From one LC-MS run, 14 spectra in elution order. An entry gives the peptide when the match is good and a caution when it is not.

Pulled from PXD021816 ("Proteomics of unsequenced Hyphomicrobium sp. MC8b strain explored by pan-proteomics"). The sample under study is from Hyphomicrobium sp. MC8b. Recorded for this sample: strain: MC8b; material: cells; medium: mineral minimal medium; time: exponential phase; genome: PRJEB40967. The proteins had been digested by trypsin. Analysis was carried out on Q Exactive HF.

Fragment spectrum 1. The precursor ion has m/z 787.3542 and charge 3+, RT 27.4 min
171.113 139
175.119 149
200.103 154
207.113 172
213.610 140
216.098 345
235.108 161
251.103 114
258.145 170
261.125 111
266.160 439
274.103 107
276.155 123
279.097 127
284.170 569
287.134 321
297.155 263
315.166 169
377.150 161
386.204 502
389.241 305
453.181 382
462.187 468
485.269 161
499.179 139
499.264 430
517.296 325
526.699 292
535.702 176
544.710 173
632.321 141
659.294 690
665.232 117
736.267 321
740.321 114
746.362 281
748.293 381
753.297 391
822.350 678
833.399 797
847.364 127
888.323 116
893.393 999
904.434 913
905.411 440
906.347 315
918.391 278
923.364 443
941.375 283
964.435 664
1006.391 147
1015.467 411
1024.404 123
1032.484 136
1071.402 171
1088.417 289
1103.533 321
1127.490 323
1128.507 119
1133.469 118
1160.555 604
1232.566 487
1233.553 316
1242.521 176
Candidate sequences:
1. QGHPM(ox)DATTMIGAQASNDQLEK isolated at M+1, 0.55
2. Q(deam)GHPM(ox)DATTMIGAQASNDQLEK, 0.15
3. QGH(ox)PMDATTMIGAQASNDQLEK isolated at M+1, 0.10
4. QGHP(ox)MDATTMIGAQASNDQLEK isolated at M+1, 0.10
What each peak is for the leading candidate:
171.113 139 unknown
175.119 149 unknown
200.103 154 unknown
207.113 172 unknown
213.610 140 unknown
216.098 345 unknown
235.108 161 unknown
251.103 114 unknown
258.145 170 y2-H2O+
261.125 111 unknown
266.160 439 unknown
274.103 107 unknown
276.155 123 y2+
279.097 127 unknown
284.170 569 unknown
287.134 321 int(QAS)
297.155 263 unknown
315.166 169 unknown
377.150 161 b7++
386.204 502 unknown
389.241 305 y3+
453.181 382 unknown
462.187 468 unknown
485.269 161 unknown
499.179 139 unknown
499.264 430 unknown
517.296 325 y4+
526.699 292 unknown
535.702 176 unknown
544.710 173 unknown
632.321 141 y5+
659.294 690 unknown
665.232 117 b6-NH3+
736.267 321 b7-NH3+
740.321 114 unknown
746.362 281 y6+
748.293 381 unknown
753.297 391 b7+
822.350 678 unknown
833.399 797 y7+
847.364 127 unknown
888.323 116 unknown
893.393 999 unknown
904.434 913 y8+
905.411 440 unknown
906.347 315 unknown
918.391 278 unknown
923.364 443 unknown
941.375 283 unknown
964.435 664 unknown
1006.391 147 unknown
1015.467 411 y9-NH3+
1024.404 123 unknown
1032.484 136 y9+
1071.402 171 unknown
1088.417 289 unknown
1103.533 321 y10+
1127.490 323 unknown
1128.507 119 unknown
1133.469 118 unknown
1160.555 604 y11+
1232.566 487 unknown
1233.553 316 unknown
1242.521 176 unknown

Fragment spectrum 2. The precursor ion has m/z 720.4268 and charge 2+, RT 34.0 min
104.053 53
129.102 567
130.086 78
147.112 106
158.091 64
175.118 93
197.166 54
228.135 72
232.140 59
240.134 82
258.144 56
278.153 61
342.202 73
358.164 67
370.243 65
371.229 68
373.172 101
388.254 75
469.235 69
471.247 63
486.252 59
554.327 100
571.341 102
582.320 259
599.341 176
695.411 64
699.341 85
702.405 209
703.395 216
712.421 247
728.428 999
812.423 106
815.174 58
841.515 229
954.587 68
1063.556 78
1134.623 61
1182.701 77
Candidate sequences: none found

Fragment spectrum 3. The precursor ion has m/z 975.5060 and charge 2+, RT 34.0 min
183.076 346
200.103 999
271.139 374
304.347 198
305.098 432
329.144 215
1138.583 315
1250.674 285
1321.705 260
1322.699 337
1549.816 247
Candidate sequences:
1. AQAEVEAIQKQYEDAKK isolated at M+1, 0.90
Modified residues: none
Intensity explained: 76%
What each peak is:
183.076 346 b2-NH3+
200.103 999 b2+
271.139 374 b3+
304.347 198 unknown
305.098 432 unknown
329.144 215 int(QAE)
1138.583 315 unknown
1250.674 285 y10+
1321.705 260 y11+
1322.699 337 y11+ iso1
1549.816 247 y13+

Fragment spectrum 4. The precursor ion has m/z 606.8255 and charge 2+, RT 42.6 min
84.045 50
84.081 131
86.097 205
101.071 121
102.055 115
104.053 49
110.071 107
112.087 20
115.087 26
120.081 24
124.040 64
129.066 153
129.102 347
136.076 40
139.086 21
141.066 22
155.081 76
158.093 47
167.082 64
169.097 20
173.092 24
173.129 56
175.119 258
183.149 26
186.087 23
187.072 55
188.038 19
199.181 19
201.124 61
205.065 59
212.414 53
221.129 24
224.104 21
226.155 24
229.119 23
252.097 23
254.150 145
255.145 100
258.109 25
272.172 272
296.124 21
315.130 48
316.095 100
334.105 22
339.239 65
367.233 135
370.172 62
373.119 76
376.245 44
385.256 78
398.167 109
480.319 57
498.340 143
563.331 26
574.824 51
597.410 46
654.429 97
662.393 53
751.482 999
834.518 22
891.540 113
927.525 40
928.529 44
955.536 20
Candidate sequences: no reliable match

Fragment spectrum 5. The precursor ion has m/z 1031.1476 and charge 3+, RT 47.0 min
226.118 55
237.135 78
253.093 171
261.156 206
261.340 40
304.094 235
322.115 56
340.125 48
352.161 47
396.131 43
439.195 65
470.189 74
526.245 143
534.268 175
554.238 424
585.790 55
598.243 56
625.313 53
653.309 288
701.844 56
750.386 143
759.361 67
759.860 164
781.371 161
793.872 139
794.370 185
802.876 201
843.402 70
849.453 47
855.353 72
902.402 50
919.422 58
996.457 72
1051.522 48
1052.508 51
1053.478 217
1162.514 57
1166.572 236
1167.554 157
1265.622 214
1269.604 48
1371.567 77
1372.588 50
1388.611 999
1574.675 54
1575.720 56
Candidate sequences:
1. DGMIHVQAGAGIVHDSIPENEQQEC(cam)INK isolated at M+2, 0.75
2. DGMIHVQ(deam)AGAGIVHDSIPENEQQEC(cam)INK isolated at M+1, 0.15
The extra dalton could be deamidation or an isotope peak.
What each peak is for the leading candidate:
226.118 55 unknown
237.135 78 int(HV)
253.093 171 int(HD)
261.156 206 y2+
261.340 40 unknown
304.094 235 b3+
322.115 56 int(HDS-H2O)
340.125 48 int(HDS)
352.161 47 int(VHD)
396.131 43 unknown
439.195 65 int(VHDS)
470.189 74 int(PENE)
526.245 143 a5+
534.268 175 y4+
554.238 424 b5+
585.790 55 unknown
598.243 56 int(PENEQ)
625.313 53 b13++
653.309 288 b6+
701.844 56 unknown
750.386 143 unknown
759.361 67 unknown
759.860 164 unknown
781.371 161 b7+
793.872 139 unknown
794.370 185 unknown
802.876 201 unknown
843.402 70 unknown
849.453 47 unknown
855.353 72 unknown
902.402 50 y7-NH3+
919.422 58 y7+
996.457 72 unknown
1051.522 48 unknown
1052.508 51 unknown
1053.478 217 unknown
1162.514 57 y9+
1166.572 236 unknown
1167.554 157 unknown
1265.622 214 unknown
1269.604 48 b24-H2O++
1371.567 77 y11-NH3+
1372.588 50 unknown
1388.611 999 y11+
1574.675 54 unknown
1575.720 56 unknown

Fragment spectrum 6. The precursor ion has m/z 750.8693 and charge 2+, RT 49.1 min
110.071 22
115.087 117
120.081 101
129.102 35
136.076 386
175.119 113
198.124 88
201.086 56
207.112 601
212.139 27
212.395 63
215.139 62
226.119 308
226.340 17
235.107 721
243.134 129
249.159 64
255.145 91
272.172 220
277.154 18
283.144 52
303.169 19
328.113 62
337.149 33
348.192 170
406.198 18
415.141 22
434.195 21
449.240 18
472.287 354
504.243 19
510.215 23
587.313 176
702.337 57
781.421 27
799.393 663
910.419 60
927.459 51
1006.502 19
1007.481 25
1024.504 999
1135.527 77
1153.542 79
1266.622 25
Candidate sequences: no confident match

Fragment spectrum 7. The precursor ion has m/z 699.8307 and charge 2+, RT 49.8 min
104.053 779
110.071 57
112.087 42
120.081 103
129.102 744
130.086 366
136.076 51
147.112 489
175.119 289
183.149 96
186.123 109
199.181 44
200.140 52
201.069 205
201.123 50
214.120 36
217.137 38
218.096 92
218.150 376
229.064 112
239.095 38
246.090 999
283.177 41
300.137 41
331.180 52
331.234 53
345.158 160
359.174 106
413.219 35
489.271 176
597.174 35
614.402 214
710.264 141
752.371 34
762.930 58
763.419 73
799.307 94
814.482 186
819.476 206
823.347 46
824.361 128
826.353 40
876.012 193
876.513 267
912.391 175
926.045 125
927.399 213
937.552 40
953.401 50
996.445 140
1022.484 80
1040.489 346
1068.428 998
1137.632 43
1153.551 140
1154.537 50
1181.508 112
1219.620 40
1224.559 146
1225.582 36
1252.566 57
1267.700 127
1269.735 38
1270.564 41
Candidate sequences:
1. GGMILTNDEDIAK, carrying a sodium ion in place of a proton (+21.982 Da) at an undetermined site, 0.90
What each peak is:
104.053 779 imm(M)
110.071 57 unknown
112.087 42 unknown
120.081 103 unknown
129.102 744 y1-H2O+
130.086 366 y1-NH3+
136.076 51 unknown
147.112 489 y1+
175.119 289 unknown
183.149 96 unknown
186.123 109 unknown
199.181 44 unknown
200.140 52 y2-H2O+
201.069 205 unknown
201.123 50 y2-NH3+
214.120 36 unknown
217.137 38 unknown
218.096 92 a3+
218.150 376 y2+
229.064 112 unknown
239.095 38 unknown
246.090 999 b3+
283.177 41 unknown
300.137 41 unknown
331.180 52 a4+
331.234 53 y3+
345.158 160 unknown
359.174 106 b4+
413.219 35 unknown
489.271 176 unknown
597.174 35 unknown
614.402 214 unknown
710.264 141 unknown
752.371 34 unknown
762.930 58 unknown
763.419 73 unknown
799.307 94 unknown
814.482 186 unknown
819.476 206 unknown
823.347 46 unknown
824.361 128 b8+
826.353 40 y7+
876.012 193 unknown
876.513 267 unknown
912.391 175 unknown
926.045 125 unknown
927.399 213 y8+
937.552 40 unknown
953.401 50 b9+
996.445 140 unknown
1022.484 80 y9-H2O+
1040.489 346 y9+
1068.428 998 b10+
1137.632 43 unknown
1153.551 140 unknown
1154.537 50 unknown
1181.508 112 b11+
1219.620 40 unknown
1224.559 146 unknown
1225.582 36 unknown
1252.566 57 unknown
1267.700 127 unknown
1269.735 38 unknown
1270.564 41 unknown

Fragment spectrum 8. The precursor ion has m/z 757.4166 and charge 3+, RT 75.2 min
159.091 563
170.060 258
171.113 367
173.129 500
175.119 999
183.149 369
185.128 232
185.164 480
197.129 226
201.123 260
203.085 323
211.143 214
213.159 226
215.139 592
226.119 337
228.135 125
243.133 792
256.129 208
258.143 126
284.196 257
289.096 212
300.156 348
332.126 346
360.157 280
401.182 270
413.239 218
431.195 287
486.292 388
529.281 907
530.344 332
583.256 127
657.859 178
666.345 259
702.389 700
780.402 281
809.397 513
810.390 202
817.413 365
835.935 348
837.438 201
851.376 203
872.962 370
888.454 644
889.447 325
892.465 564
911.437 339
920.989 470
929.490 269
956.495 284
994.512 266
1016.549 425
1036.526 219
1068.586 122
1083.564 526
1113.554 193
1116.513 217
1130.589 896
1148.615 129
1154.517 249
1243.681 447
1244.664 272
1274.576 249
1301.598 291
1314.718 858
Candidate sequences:
1. GIIELADMIAINKADGDNVK(me)R, 0.70
2. GIIELADMIAINKADGD(me)NVKR, 0.15
Positional isomers that this scan does not fully resolve.
What each peak is for the leading candidate:
159.091 563 unknown
170.060 258 unknown
171.113 367 b2+
173.129 500 unknown
175.119 999 y1+
183.149 369 unknown
185.128 232 unknown
185.164 480 unknown
197.129 226 unknown
201.123 260 unknown
203.085 323 unknown
211.143 214 unknown
213.159 226 unknown
215.139 592 unknown
226.119 337 unknown
228.135 125 unknown
243.133 792 unknown
256.129 208 unknown
258.143 126 unknown
284.196 257 b3+
289.096 212 unknown
300.156 348 int(LAD)
332.126 346 unknown
360.157 280 int(DMI)
401.182 270 unknown
413.239 218 b4+
431.195 287 int(LADM)
486.292 388 unknown
529.281 907 unknown
530.344 332 y4+
583.256 127 unknown
657.859 178 y12++
666.345 259 unknown
702.389 700 y6+
780.402 281 unknown
809.397 513 unknown
810.390 202 unknown
817.413 365 y7+
835.935 348 unknown
837.438 201 y15++
851.376 203 unknown
872.962 370 y16++
888.454 644 y8+
889.447 325 unknown
892.465 564 unknown
911.437 339 unknown
920.989 470 y17-NH3++
929.490 269 y17++
956.495 284 b9+
994.512 266 unknown
1016.549 425 y9+
1036.526 219 unknown
1068.586 122 unknown
1083.564 526 unknown
1113.554 193 y10-NH3+
1116.513 217 unknown
1130.589 896 y10+
1148.615 129 unknown
1154.517 249 unknown
1243.681 447 y11+
1244.664 272 unknown
1274.576 249 unknown
1301.598 291 unknown
1314.718 858 y12+

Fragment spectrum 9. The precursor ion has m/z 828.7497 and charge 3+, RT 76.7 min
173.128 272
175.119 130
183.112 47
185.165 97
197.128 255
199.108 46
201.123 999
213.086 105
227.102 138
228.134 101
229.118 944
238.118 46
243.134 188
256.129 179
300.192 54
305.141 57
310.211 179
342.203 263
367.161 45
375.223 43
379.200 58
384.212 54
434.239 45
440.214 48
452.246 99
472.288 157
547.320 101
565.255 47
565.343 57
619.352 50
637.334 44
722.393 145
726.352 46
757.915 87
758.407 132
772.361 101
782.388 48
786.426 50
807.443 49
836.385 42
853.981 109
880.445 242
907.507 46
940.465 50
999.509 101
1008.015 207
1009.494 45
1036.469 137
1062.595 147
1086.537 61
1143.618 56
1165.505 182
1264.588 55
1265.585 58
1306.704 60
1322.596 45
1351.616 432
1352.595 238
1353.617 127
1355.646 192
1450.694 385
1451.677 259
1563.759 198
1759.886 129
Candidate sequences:
1. TVVIGGLNPDYPGDQW(ox)HFPLSR, 0.15
2. TVVIGGLNPDYP(ox)GDQWHFPLSR, 0.10
3. TVVIGGLNPDYPGDQWH(ox)FPLSR, 0.10
Positional isomers that this scan does not fully resolve.
What each peak is for the leading candidate:
173.128 272 a2+
175.119 130 y1+
183.112 47 b2-H2O+
185.165 97 unknown
197.128 255 unknown
199.108 46 unknown
201.123 999 b2+
213.086 105 unknown
227.102 138 unknown
228.134 101 y4-NH3++
229.118 944 unknown
238.118 46 unknown
243.134 188 unknown
256.129 179 unknown
300.192 54 b3+
305.141 57 unknown
310.211 179 unknown
342.203 263 unknown
367.161 45 unknown
375.223 43 unknown
379.200 58 unknown
384.212 54 unknown
434.239 45 unknown
440.214 48 int(LNPD)
452.246 99 unknown
472.288 157 y4+
547.320 101 unknown
565.255 47 unknown
565.343 57 unknown
619.352 50 y5+
637.334 44 unknown
722.393 145 unknown
726.352 46 unknown
757.915 87 unknown
758.407 132 unknown
772.361 101 unknown
782.388 48 unknown
786.426 50 unknown
807.443 49 unknown
836.385 42 unknown
853.981 109 unknown
880.445 242 unknown
907.507 46 unknown
940.465 50 unknown
999.509 101 unknown
1008.015 207 unknown
1009.494 45 unknown
1036.469 137 unknown
1062.595 147 unknown
1086.537 61 y8+
1143.618 56 unknown
1165.505 182 unknown
1264.588 55 unknown
1265.585 58 unknown
1306.704 60 unknown
1322.596 45 unknown
1351.616 432 unknown
1352.595 238 unknown
1353.617 127 unknown
1355.646 192 y11+
1450.694 385 unknown
1451.677 259 unknown
1563.759 198 unknown
1759.886 129 unknown

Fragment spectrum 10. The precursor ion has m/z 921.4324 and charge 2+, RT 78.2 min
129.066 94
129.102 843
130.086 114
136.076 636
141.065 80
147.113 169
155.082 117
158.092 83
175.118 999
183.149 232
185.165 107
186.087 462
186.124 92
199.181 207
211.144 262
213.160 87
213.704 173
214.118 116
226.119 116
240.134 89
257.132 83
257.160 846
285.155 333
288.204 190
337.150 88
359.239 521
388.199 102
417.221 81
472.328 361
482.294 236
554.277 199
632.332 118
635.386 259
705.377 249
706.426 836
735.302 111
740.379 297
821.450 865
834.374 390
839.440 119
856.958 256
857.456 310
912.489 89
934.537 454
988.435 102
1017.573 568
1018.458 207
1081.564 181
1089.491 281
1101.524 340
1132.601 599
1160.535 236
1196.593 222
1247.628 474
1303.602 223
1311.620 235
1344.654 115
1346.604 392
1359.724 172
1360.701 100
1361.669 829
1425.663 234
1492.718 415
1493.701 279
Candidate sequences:
1. AGGVMNDDM(ox)IDAYIALR isolated at M+1, 0.99
Modified residues: oxidation on M9
Intensity explained: 56%
What each peak is:
129.066 94 b2+
129.102 843 unknown
130.086 114 unknown
136.076 636 imm(Y)
141.065 80 unknown
147.113 169 unknown
155.082 117 unknown
158.092 83 a3+
175.118 999 y1+
183.149 232 unknown
185.165 107 unknown
186.087 462 b3+
186.124 92 unknown
199.181 207 unknown
211.144 262 unknown
213.160 87 unknown
213.704 173 unknown
214.118 116 int(GGV)
226.119 116 unknown
240.134 89 unknown
257.132 83 unknown
257.160 846 a4+
285.155 333 b4+
288.204 190 y2+
337.150 88 unknown
359.239 521 y3+
388.199 102 unknown
417.221 81 unknown
472.328 361 y4+
482.294 236 unknown
554.277 199 unknown
632.332 118 unknown
635.386 259 y5+
705.377 249 unknown
706.426 836 y6+
735.302 111 unknown
740.379 297 unknown
821.450 865 y7+
834.374 390 unknown
839.440 119 unknown
856.958 256 unknown
857.456 310 unknown
912.489 89 unknown
934.537 454 y8+
988.435 102 unknown
1017.573 568 y9-CH4SO+
1018.458 207 unknown
1081.564 181 y9+
1089.491 281 unknown
1101.524 340 unknown
1132.601 599 y10-CH4SO+
1160.535 236 unknown
1196.593 222 y10+
1247.628 474 y11-CH4SO+
1303.602 223 unknown
1311.620 235 y11+
1344.654 115 unknown
1346.604 392 unknown
1359.724 172 unknown
1360.701 100 unknown
1361.669 829 y12-CH4SO+
1425.663 234 y12+
1492.718 415 unknown
1493.701 279 unknown

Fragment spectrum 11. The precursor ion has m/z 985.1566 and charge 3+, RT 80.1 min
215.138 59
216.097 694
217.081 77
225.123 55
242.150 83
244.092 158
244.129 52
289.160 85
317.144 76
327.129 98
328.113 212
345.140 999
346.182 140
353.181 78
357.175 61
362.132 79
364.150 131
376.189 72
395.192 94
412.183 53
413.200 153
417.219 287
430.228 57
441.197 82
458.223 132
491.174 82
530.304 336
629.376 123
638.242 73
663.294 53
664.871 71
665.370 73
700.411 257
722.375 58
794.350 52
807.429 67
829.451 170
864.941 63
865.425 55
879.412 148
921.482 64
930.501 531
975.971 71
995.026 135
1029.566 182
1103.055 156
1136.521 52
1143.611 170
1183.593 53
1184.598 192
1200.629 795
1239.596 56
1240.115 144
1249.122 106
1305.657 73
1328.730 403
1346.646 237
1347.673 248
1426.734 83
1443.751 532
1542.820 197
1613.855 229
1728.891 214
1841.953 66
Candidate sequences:
1. SNE(me)IQYSEFLDAVDKGNVSE(me)AVIAGNR, 0.30
What each peak is:
215.138 59 unknown
216.097 694 unknown
217.081 77 int(SE)
225.123 55 unknown
242.150 83 int(IQ)
244.092 158 unknown
244.129 52 int(DK)
289.160 85 y2+
317.144 76 a3+
327.129 98 b3-H2O+
328.113 212 b3-NH3+
345.140 999 b3+
346.182 140 y3+
353.181 78 unknown
357.175 61 unknown
362.132 79 unknown
364.150 131 int(SEF)
376.189 72 unknown
395.192 94 unknown
412.183 53 unknown
413.200 153 unknown
417.219 287 y4+
430.228 57 a4+
441.197 82 b4-NH3+
458.223 132 b4+
491.174 82 unknown
530.304 336 y5+
629.376 123 y6+
638.242 73 unknown
663.294 53 unknown
664.871 71 y13++
665.370 73 y13++ iso1
700.411 257 y7+
722.375 58 y14++
794.350 52 unknown
807.429 67 y16++
829.451 170 unknown
864.941 63 y17++
865.425 55 unknown
879.412 148 unknown
921.482 64 y18++
930.501 531 y9+
975.971 71 unknown
995.026 135 y19++
1029.566 182 y10+
1103.055 156 y21++
1136.521 52 unknown
1143.611 170 y11+
1183.593 53 y12-NH3+
1184.598 192 y22++
1200.629 795 y12+
1239.596 56 y23-H2O++
1240.115 144 y23-NH3++
1249.122 106 unknown
1305.657 73 unknown
1328.730 403 y13+
1346.646 237 unknown
1347.673 248 unknown
1426.734 83 y14-NH3+
1443.751 532 y14+
1542.820 197 y15+
1613.855 229 y16+
1728.891 214 y17+
1841.953 66 y18+

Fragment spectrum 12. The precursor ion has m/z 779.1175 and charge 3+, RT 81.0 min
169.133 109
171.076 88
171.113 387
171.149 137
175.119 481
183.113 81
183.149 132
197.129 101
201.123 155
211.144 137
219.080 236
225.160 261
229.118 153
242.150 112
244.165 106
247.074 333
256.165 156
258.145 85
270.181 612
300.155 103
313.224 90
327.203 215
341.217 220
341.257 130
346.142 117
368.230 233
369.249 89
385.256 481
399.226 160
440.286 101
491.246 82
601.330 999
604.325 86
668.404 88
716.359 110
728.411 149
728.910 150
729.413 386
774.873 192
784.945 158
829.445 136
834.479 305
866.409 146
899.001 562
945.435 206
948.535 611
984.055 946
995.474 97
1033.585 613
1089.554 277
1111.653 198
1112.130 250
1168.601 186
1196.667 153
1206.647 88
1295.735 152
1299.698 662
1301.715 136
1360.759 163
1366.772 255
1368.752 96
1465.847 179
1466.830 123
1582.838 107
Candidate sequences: unidentified

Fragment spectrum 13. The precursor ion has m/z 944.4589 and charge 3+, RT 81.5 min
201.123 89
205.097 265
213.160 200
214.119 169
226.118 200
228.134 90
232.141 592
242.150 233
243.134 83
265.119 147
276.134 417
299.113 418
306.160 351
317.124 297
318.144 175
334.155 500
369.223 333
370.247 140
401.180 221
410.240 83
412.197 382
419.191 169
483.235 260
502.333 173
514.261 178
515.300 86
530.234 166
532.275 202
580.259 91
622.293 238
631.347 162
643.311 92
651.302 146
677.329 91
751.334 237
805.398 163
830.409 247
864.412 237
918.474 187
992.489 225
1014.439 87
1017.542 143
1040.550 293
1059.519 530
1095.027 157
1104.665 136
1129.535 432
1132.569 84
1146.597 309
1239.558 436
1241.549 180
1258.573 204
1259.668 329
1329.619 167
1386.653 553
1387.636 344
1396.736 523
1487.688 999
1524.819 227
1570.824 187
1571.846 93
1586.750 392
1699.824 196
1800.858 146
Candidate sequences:
1. FWMTFSDN(deam)YIKHLEVLQNVGMTR isolated at M+1, 0.80
2. FWMTFSDNYIKHLEVLQNVGMTR isolated at M+2, 0.10
The extra dalton could be deamidation or an isotope peak.
What each peak is for the leading candidate:
201.123 89 unknown
205.097 265 unknown
213.160 200 unknown
214.119 169 unknown
226.118 200 unknown
228.134 90 unknown
232.141 592 unknown
242.150 233 unknown
243.134 83 unknown
265.119 147 unknown
276.134 417 unknown
299.113 418 unknown
306.160 351 a2+
317.124 297 unknown
318.144 175 unknown
334.155 500 b2+
369.223 333 unknown
370.247 140 unknown
401.180 221 unknown
410.240 83 unknown
412.197 382 unknown
419.191 169 unknown
483.235 260 unknown
502.333 173 unknown
514.261 178 unknown
515.300 86 unknown
530.234 166 unknown
532.275 202 unknown
580.259 91 unknown
622.293 238 unknown
631.347 162 unknown
643.311 92 unknown
651.302 146 unknown
677.329 91 y6+
751.334 237 unknown
805.398 163 y7+
830.409 247 unknown
864.412 237 unknown
918.474 187 y8+
992.489 225 unknown
1014.439 87 unknown
1017.542 143 y9+
1040.550 293 unknown
1059.519 530 y18++
1095.027 157 unknown
1104.665 136 unknown
1129.535 432 unknown
1132.569 84 unknown
1146.597 309 y10+
1239.558 436 unknown
1241.549 180 unknown
1258.573 204 unknown
1259.668 329 y11+
1329.619 167 unknown
1386.653 553 unknown
1387.636 344 unknown
1396.736 523 y12+
1487.688 999 unknown
1524.819 227 y13+
1570.824 187 unknown
1571.846 93 unknown
1586.750 392 unknown
1699.824 196 unknown
1800.858 146 unknown

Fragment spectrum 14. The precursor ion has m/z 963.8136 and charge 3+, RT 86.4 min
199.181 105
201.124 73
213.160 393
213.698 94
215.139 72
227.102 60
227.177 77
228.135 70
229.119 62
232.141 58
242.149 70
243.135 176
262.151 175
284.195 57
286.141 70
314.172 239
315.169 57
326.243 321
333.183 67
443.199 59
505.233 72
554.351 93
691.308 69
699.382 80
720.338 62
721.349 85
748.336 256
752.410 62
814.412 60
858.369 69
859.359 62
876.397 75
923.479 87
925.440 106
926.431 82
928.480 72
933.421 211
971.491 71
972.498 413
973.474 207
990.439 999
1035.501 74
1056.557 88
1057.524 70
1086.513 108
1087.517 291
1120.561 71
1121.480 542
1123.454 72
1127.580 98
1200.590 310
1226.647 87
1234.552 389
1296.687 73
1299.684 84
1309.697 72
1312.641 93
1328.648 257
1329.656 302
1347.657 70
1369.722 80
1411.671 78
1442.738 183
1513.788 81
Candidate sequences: unidentified